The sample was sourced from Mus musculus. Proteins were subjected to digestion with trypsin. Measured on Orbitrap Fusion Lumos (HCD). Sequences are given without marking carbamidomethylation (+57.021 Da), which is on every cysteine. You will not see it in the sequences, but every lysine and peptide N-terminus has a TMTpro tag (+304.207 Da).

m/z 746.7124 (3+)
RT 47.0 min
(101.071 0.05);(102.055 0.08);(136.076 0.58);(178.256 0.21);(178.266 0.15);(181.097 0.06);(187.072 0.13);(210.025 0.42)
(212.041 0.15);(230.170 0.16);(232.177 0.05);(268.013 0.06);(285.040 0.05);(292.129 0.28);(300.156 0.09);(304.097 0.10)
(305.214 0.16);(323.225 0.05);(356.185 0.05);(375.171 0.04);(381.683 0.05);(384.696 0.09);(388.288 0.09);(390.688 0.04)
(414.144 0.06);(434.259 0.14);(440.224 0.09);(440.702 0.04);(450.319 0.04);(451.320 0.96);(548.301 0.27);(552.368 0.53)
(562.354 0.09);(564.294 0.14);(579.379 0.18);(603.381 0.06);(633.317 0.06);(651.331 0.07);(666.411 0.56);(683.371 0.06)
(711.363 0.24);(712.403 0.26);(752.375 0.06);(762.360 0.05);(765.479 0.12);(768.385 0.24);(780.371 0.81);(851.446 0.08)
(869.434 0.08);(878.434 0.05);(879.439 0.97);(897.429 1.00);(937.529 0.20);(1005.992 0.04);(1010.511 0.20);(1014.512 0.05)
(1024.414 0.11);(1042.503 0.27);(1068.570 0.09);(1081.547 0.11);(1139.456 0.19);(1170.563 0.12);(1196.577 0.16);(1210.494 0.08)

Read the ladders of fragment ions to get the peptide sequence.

The precursor has m/z 746.7124 and charge 3+, which gives a neutral mass of 2237.115 Da.

Reading from the C-terminal end, the y series starts at water plus a proton (19.018):
y1 451.320: +432.302 = K(+304.21)
y2 579.379: +128.059 = Q
y3 666.411: +87.032 = S
y4 765.479: +99.068 = V
y6 937.529: +172.050 = a gap (could be D + G, in either order)
y7 1068.570: +131.041 = M
The gap from the last y ion to the whole peptide (MH+) is 1169.55, which corresponds to a stretch of undetermined residues

b series from the N-terminal end, starting value H+ (1.007):
b? 564.294: +563.287 = a gap (could be C(+57.02) + V, or M + Q, after taking off the terminal +304.21, in either order)
b? 651.331: +87.037 = S
b? 780.371: +129.040 = E
b? 879.439: +99.068 = V
b? 1042.503: +163.064 = Y
b? 1170.563: +128.060 = Q

So far the sequence reads [563.287]SEVYQM[172.050]VSQK, with masses in place of the unread parts.

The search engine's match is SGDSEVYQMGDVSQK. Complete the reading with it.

- [TMTpro]-SGD: calculated 563.288, observed 563.287
- GD: calculated 172.048, observed 172.050
The whole peptide comes to 2237.113 Da, against 2237.115 measured.

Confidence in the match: 99%
Annotated peaks: 101.07 = imm Q; 102.06 = imm E; 136.08 = imm Y; 292.13 = internal YQ; 304.10 = internal MGD; 305.21 = tag ion; 451.32 = y1; 562.35 = y2-NH3; 564.29 = b3; 579.38 = y2; 633.32 = b4-H2O; 651.33 = b4; 666.41 = y3; 752.38 = a5; 762.36 = b5-H2O; 765.48 = y4; 780.37 = b5; 851.45 = a6; 879.44 = b6; 937.53 = y6; 1014.51 = a7; 1042.50 = b7; 1068.57 = y7; 1170.56 = b8